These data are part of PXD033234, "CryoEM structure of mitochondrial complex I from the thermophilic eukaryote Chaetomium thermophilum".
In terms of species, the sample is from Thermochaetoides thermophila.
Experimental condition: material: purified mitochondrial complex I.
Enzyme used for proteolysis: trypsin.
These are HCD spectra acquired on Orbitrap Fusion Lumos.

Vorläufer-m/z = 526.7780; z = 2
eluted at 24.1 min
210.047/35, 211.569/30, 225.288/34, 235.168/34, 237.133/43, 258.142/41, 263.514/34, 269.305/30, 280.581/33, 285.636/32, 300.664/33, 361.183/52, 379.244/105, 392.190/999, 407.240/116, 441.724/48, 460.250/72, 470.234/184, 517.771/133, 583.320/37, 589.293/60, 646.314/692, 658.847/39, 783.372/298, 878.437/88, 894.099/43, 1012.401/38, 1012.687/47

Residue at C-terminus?
It is arginine (R).

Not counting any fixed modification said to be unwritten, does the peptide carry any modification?
Nope.

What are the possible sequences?
LGVHGEVADR
Conf.: 99%

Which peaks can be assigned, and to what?
361.183 [y3 +ADR] | 460.250 [y4 +V] | 589.293 [y5 +E] | 646.314 [y6 +G] | 783.372 [y7 +H] | 392.190 [y7 2+] | 441.724 [y8 2+ +V] | 470.234 [y9 2+ +G] | 407.240 [b4] | 878.437 [b9] | 379.244 [a4] | 517.771 [p-H2O 2+] | 237.133 [internal VH]

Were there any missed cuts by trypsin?
Zero missed sites.